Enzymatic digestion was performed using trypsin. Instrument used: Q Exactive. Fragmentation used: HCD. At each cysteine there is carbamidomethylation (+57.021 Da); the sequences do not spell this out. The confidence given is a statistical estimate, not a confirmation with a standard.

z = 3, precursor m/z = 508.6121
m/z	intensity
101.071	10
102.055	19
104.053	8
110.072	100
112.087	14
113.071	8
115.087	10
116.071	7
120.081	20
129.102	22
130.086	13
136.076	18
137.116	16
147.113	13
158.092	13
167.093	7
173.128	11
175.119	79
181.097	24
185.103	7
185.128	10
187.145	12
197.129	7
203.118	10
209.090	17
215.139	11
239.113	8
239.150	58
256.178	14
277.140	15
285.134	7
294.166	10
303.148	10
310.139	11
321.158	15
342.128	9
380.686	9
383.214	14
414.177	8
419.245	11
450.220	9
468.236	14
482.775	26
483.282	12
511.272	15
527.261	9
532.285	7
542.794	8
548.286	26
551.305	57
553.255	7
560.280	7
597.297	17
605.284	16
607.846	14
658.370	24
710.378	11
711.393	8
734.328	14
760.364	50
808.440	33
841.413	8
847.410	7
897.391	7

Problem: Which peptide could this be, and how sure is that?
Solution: [Gln->pyro-Glu]-QPTLHRPSIQAHR (99%)

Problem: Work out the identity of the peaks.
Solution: 175.12 = y1, 383.21 = y3, 511.27 = y4, 711.39 = y6, 808.44 = y7, 482.78 = y8^2, 551.31 = y9^2, 607.85 = y10^2, 658.37 = y11^2, 209.09 = b2, 310.14 = b3, 560.28 = b5, 158.09 = y1-NH3, 294.17 = y2-H2O, 542.79 = y9-NH3^2, 181.10 = a2, 532.29 = a5, 187.15 = internal TL-CO, 197.13 = internal TL-H2O, 215.14 = internal TL, 101.07 = immonium Q, 110.07 = immonium H, 112.09 = immonium R-NH3

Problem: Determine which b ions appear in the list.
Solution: b2, b3 and b5.

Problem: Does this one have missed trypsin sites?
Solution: Zero.